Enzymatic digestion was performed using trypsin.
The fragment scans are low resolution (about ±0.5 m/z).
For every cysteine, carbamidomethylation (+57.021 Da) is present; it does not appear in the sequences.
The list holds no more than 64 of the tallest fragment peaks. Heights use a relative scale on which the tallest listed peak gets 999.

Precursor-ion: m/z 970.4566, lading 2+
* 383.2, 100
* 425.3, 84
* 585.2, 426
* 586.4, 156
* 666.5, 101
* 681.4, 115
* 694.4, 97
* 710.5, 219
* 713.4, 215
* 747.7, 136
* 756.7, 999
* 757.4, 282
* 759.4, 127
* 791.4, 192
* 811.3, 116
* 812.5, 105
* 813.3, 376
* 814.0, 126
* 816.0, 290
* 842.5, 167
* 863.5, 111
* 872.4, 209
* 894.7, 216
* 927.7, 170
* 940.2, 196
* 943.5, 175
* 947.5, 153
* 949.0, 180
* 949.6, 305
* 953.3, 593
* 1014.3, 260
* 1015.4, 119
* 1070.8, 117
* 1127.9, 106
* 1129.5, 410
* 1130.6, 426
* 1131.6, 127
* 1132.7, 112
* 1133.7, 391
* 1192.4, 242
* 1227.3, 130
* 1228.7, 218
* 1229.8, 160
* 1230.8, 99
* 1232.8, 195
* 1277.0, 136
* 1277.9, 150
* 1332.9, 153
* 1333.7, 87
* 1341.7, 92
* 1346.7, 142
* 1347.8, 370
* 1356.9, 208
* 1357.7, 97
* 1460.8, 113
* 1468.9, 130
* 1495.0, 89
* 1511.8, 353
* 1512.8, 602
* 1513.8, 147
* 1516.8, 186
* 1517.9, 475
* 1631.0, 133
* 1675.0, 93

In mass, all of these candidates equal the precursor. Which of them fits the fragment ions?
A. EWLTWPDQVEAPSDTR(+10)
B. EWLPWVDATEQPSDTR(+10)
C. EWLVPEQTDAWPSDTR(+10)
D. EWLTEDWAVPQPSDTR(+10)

B
b and y ions matched in the spectrum: 6 for A, 12 for B, 5 for C and 7 for D.

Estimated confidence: 99%
Fragment assignments: y5 at 585.2, y6 at 713.4, y7 at 842.5, y8 at 943.5, y9 at 1014.3, y10 at 1129.5, y11 at 1228.7, y13 at 1511.8, y13^2 at 756.7, y14^2 at 813.3, b6 at 811.3, y3-18 at 383.2, b5-18 at 694.4, y5+i at 586.4, y9+i at 1015.4, y11+i at 1229.8